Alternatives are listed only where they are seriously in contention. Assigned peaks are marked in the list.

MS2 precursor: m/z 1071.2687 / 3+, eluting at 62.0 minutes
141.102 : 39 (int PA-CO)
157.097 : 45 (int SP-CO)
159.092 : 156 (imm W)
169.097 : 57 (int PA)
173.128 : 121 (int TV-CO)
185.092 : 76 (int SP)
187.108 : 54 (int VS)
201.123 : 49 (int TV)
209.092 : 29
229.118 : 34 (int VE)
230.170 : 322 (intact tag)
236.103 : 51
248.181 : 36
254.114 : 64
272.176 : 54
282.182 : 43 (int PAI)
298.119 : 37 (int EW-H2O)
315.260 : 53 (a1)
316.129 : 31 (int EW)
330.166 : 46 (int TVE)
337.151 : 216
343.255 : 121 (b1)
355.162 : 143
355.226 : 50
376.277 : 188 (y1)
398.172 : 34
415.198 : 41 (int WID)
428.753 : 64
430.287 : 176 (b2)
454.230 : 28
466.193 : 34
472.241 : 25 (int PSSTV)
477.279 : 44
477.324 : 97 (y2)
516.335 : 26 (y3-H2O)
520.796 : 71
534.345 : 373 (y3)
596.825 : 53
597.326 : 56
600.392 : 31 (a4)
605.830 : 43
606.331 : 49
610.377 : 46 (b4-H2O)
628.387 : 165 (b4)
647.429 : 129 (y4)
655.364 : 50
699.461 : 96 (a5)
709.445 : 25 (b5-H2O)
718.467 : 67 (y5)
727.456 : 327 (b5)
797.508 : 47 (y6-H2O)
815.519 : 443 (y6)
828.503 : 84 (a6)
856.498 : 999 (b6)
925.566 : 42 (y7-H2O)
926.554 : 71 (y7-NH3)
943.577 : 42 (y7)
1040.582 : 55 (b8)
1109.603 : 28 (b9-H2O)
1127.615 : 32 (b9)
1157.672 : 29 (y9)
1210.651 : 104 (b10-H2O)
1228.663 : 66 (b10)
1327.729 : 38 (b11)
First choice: [TMT6plex]-LSPTVEPSSTVVSLEWIDVQPAIGTK[TMT6plex] [0.99]
Modified residues: a TMT 6/10/11-plex tag on the N-terminus and a TMT 6/10/11-plex tag on K26
Molecular formula: C140[13C]8H241N31[15N]2O45
Calculated mass: 3210.7793 Da
Precursor mass error: +1.5 ppm
Backbone bonds with an ion: 17 of 25
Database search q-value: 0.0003
Order not shown by the fragments: P3-T4, P7-S8, V12-I17, D18-V19

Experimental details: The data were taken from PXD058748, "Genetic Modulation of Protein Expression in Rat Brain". The material is from Rattus norvegicus. The sample: material: whole brain. Protease: trypsin. The mass spectrometer used was Orbitrap Fusion, with HCD as the fragmentation method.